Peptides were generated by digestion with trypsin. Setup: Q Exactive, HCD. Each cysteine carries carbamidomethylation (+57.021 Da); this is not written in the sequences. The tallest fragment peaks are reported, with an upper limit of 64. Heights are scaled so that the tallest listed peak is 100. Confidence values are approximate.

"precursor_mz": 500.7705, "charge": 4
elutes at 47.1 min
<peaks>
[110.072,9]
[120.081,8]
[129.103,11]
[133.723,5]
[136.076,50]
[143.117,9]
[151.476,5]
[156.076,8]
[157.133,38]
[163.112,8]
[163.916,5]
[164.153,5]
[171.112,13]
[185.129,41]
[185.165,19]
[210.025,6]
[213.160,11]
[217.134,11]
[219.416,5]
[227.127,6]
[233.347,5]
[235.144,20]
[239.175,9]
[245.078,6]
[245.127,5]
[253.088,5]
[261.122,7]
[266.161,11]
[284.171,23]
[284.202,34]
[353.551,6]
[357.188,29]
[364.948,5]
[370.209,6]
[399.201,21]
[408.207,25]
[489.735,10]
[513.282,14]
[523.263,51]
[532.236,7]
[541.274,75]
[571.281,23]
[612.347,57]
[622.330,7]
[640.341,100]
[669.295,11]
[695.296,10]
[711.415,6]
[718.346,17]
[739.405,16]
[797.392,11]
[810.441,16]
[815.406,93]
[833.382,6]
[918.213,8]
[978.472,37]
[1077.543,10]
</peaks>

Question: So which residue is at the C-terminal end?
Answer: K, lysine.

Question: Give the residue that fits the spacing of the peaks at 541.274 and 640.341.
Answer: Gap: 99.067 | Match: valine (V) | Residue mass: 99.068

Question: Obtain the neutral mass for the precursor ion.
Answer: By the relation M = (m/z − 1.00728) × 4, M is 1999.053 Da.

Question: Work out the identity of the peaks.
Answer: {"imm. H": 110.072, "imm. F": 120.081, "y1-H2O": 129.103, "imm. Y": 136.076, "int VA-CO": 143.117, "int AI-CO": 157.133, "int VA": 171.112, "int AI": 185.129, "int IV-CO": 185.165, "int IV": 213.160, "int PF-CO": 217.134, "int PF": 245.127, "int YP": 261.122, "y2-H2O": 266.161, "y2": 284.171, "b3": 357.188, "b7++": 370.209, "y3": 399.201, "y7++": 408.207, "y8++": 489.735, "a5": 513.282, "b5-H2O": 523.263, "b5": 541.274, "y5": 571.281, "a6": 612.347, "b6-H2O": 622.330, "b6": 640.341, "int PFTADH": 669.295, "a7": 711.415, "y6": 718.346, "b7": 739.405, "y7-H2O": 797.392, "b8": 810.441, "y7": 815.406, "y8": 978.472, "y9": 1077.543}

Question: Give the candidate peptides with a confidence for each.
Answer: RAEPSVVAIVYPFTADHK (confidence 99%)

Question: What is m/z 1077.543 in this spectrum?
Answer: m/z 1077.543 is labelled y9, which refers to the last 9 residues (VYPFTADHK), charge 1+.

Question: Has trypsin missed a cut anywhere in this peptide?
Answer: 1, namely after R1.

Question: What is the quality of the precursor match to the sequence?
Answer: Error +0.1 ppm vs. calculated m/z 500.7705.

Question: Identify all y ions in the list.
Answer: y2, y3, y5, y6, y7, y8 and y9.